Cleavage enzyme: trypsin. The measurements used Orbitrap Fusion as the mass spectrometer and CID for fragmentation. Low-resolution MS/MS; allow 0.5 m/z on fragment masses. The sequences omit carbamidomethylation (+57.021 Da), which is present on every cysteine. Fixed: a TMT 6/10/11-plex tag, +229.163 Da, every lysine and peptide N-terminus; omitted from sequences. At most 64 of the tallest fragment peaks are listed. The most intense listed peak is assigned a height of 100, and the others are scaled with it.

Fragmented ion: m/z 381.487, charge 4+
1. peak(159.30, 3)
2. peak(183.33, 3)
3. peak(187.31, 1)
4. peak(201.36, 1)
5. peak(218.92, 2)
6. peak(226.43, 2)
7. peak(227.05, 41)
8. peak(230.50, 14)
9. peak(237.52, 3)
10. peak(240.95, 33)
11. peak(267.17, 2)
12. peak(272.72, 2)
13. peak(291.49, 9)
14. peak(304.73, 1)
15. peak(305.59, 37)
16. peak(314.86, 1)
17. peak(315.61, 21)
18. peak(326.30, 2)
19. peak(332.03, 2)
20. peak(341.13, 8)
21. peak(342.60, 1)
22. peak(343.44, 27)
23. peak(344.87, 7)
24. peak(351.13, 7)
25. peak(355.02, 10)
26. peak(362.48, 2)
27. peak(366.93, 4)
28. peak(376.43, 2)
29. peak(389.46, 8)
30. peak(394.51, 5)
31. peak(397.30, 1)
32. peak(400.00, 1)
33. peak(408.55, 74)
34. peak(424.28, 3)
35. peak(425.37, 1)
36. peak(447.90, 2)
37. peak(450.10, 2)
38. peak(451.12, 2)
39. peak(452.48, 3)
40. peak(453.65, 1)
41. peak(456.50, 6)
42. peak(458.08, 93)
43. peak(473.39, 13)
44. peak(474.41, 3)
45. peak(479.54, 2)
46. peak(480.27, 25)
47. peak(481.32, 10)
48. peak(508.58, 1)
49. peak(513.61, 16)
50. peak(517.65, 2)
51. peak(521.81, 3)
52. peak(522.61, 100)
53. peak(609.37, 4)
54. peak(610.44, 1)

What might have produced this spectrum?
LHEVWRPK, probability 99%

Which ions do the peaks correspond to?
[(522.61, "y6++"), (458.08, "y5++"), (408.55, "y4++"), (305.59, "y5+++ or b3++"), (240.95, "b2++"), (343.44, "b1"), (480.27, "b2"), (513.61, "y6-H2O++"), (473.39, "y2"), (355.02, "b4++"), (481.32, "b2 M+1"), (609.37, "b3"), (474.41, "y2 M+1"), (159.30, "immonium W"), (452.48, "a2"), (376.43, "y1"), (610.44, "b3 M+1")]

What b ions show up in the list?
b1, b2, b3 and b4.

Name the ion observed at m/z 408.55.
The peak at m/z 408.55 comes from y4++, that is, the last 4 residues (WRPK), charge 2+.